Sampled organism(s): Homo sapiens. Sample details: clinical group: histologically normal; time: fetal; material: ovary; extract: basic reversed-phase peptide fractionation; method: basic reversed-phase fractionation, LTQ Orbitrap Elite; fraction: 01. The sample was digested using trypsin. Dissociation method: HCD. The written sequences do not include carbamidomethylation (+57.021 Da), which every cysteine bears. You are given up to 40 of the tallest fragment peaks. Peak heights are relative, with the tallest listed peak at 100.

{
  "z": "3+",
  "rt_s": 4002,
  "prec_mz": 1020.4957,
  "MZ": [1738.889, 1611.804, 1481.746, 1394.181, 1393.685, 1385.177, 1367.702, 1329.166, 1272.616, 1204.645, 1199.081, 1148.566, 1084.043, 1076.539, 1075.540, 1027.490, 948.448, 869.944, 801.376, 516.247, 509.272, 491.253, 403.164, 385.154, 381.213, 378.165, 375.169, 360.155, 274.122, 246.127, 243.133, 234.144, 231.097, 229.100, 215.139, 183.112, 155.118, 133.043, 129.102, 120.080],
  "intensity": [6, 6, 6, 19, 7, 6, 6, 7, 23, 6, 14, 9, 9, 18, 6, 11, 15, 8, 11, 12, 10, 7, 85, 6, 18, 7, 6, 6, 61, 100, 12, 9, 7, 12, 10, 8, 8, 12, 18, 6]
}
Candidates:
* CLELFTELAEDKENYKKFYEQFSK (almost certain)
Elemental formula: C140H207N31O44S
Calculated monoisotopic mass: 3058.4634 Da
Backbone bonds with an ion: 17 of 23
Protein: Heat shock protein HSP 90-alpha (HSP90AA1, P07900)
Location: 420-443
Measured neutral mass: 3058.465 Da
Fragment assignments:
234.144: y2+
381.213: y3+
509.272: y4+
801.376: y6+
948.448: y7+
1076.539: y8+
1204.645: y9+
1367.702: y10+
1481.746: y11+
1738.889: y13+
869.944: y13++
1027.490: y16++
1084.043: y17++
1148.566: y18++
1199.081: y19++
1272.616: y20++
1329.166: y21++
1393.685: y22++
274.122: b2+
403.164: b3+
516.247: b4+
129.102: y1-H2O+
1075.540: y17-NH3++
1385.177: y22-NH3++
385.154: b3-H2O+
133.043: a1+
246.127: a2+
375.169: a3+
215.139: internal LE-CO
231.097: internal TE
243.133: internal LE
360.155: internal FTE-H2O
378.165: internal FTE
491.253: internal ELFT
120.080: imm(F)
1394.181: y22++ M+1